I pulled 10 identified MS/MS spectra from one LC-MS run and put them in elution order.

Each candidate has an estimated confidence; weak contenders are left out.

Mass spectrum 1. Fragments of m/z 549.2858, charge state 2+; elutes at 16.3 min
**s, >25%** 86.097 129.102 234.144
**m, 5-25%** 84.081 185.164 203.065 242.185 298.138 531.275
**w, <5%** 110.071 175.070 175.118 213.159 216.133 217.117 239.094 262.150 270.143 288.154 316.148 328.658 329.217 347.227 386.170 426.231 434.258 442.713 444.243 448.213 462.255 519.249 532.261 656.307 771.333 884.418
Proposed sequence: IVLDHAGESR at M+1, very likely
Modified residues: none
Backbone bonds with an ion: 7 of 9
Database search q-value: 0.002
Explained peaks:
- 86.097: imm L/I
- 185.164: a2
- 656.307: y6
- 213.159: b2
- 328.658: y6^2+
- 519.249: y5
- 262.150: y2
- 884.418: y8
- 110.071: imm H
- 771.333: y7
- 448.213: y4
- 442.713: y8^2+
- 175.118: y1
- 386.170: y7^2+

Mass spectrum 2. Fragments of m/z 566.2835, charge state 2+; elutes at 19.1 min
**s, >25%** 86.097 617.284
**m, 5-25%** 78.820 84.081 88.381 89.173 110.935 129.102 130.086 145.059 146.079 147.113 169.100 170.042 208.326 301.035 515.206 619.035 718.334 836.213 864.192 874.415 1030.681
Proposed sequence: SGLGVTPSNDGK, very likely
Modified residues: none
Backbone bonds with an ion: 5 of 11
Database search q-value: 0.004
Explained peaks:
- 86.097: imm L/I
- 617.284: y6
- 129.102: y1-H2O
- 874.415: y9
- 718.334: y7
- 84.081: imm K-NH3
- 145.059: b2
- 147.113: y1
- 130.086: y1-NH3

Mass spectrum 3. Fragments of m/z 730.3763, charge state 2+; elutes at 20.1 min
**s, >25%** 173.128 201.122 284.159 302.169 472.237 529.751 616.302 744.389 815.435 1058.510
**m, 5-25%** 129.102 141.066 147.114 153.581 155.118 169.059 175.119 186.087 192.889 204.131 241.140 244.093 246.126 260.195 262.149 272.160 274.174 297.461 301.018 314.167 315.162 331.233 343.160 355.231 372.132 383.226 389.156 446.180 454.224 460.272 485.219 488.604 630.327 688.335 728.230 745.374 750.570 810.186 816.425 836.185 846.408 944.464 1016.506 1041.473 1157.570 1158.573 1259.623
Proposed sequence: SLTVNEAKPQESR at M+1, near certain
Modified residues: none
Backbone bonds with an ion: 9 of 12
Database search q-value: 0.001
Explained peaks:
- 616.302: y5
- 173.128: a2
- 201.122: b2
- 1058.510: y9
- 284.159: b3-H2O
- 815.435: y7
- 529.751: y9^2+
- 302.169: b3
- 744.389: y6
- 262.149: y2
- 944.464: y8
- 175.119: y1
- 383.226: b4-H2O
- 1041.473: y9-NH3
- 1158.573: y10 M+1
- 244.093: internal-NE
- 343.160: internal-VNE
- 315.162: internal-TVN
- 1157.570: y10
- 274.174: a3

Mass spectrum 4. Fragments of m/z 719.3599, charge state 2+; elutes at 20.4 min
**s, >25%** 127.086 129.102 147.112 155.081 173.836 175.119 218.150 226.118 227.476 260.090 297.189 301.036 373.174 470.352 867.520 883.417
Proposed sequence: GPAVQTHNALDDAK at M+1, very likely
Modified residues: none
Backbone bonds with an ion: 5 of 13
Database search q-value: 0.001
Explained peaks:
- 226.118: b3
- 155.081: b2
- 218.150: y2
- 129.102: y1-H2O
- 147.112: y1
- 127.086: a2
- 883.417: y8

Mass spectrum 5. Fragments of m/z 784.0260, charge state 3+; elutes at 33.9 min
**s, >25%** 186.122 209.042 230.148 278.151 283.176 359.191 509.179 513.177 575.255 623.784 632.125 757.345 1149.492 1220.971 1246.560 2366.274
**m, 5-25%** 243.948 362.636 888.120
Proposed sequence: TKEWM[+15.9949]EPGKPPAESEGTAEMK at M+1, very likely
Modified residues: oxidation on M5
Backbone bonds with an ion: 5 of 20
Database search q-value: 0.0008
Explained peaks:
- 623.784: y12^2+
- 283.176: internal-PGK
- 1246.560: y12
- 230.148: b2
- 278.151: y2
- 1149.492: y11
- 359.191: b3
- 575.255: y11^2+
- 186.122: internal-GK
- 757.345: b6-CH4SO

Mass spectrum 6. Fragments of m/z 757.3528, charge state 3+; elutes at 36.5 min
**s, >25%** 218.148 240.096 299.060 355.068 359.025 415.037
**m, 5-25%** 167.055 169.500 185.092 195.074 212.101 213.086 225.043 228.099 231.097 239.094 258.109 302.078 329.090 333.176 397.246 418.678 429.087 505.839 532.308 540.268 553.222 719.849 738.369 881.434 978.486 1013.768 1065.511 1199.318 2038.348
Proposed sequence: EQETTEIGSTQSPSFDEQKK at M+1, very likely
Modified residues: none
Backbone bonds with an ion: 6 of 19
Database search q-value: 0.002
Explained peaks:
- 240.096: b2-H2O
- 978.486: y8
- 1065.511: y9
- 719.849: y13^2+
- 881.434: y7
- 258.109: b2
- 532.308: y4

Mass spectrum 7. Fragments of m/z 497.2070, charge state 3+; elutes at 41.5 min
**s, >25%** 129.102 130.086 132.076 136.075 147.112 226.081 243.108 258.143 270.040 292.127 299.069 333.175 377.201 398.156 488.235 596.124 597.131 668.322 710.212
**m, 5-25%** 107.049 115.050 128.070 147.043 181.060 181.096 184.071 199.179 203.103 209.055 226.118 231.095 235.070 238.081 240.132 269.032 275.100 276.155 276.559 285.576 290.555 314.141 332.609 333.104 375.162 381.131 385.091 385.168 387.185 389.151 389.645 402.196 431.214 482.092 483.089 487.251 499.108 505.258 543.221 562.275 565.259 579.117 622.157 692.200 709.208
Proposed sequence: NQADNLIYQTEK and an iron(III) ion in place of three protons (+52.911 Da), position not fixed by the fragments, very likely
Explained peaks:
- 136.075: imm Y
- 147.112: y1
- 129.102: y1-H2O
- 668.322: y5
- 130.086: y1-NH3
- 377.201: y3
- 258.143: y2-H2O
- 596.124: b5
- 243.108: b2
- 226.081: b2-NH3
- 488.235: y4-NH3
- 709.208: b6
- 276.155: y2
- 487.251: y4-H2O
- 505.258: y4
- 314.141: b3

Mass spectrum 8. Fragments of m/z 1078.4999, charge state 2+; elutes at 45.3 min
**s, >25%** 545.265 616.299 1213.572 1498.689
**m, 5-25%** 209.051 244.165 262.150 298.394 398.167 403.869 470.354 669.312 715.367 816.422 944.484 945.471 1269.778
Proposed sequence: DSLGANVGNNPGDQTVAPGESR at M+1, very likely
Modified residues: none
Backbone bonds with an ion: 8 of 21
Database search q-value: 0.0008
Explained peaks:
- 545.265: y5
- 616.299: y6
- 1213.572: y12
- 1498.689: y15
- 262.150: y2
- 944.484: y9
- 715.367: y7
- 816.422: y8
- 398.167: internal-PGDQ

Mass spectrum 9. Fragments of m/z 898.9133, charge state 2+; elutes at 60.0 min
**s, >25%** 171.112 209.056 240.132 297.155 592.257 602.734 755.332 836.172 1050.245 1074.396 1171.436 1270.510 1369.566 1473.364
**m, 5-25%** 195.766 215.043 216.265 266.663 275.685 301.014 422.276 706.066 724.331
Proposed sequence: GIGSIVVGDEN[+0.9840]YGEGSSR, very likely
Modified residues: deamidation on N11
Backbone bonds with an ion: 6 of 17
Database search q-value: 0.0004
Explained peaks:
- 755.332: y7
- 1171.436: y11
- 1270.510: y12
- 1369.566: y13
- 171.112: b2
- 297.155: b4-H2O
- 592.257: y6

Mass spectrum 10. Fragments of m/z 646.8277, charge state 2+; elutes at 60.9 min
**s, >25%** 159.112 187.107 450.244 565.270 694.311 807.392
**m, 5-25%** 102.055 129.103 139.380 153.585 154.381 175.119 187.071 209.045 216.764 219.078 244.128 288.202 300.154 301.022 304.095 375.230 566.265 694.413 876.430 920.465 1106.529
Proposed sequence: SVGELLEN[+0.9840]QFR, very likely
Modified residues: deamidation on N8
Backbone bonds with an ion: 7 of 10
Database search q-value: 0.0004
Explained peaks:
- 159.112: a2
- 450.244: y3
- 694.311: y5
- 565.270: y4
- 187.107: b2
- 807.392: y6
- 187.071: internal-GE
- 175.119: y1
- 244.128: b3
- 300.154: internal-GEL
- 102.055: imm E

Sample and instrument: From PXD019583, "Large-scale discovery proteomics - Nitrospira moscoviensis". Derived from Nitrospira moscoviensis. Digestion: trypsin. Mass spectrometer: Q Exactive.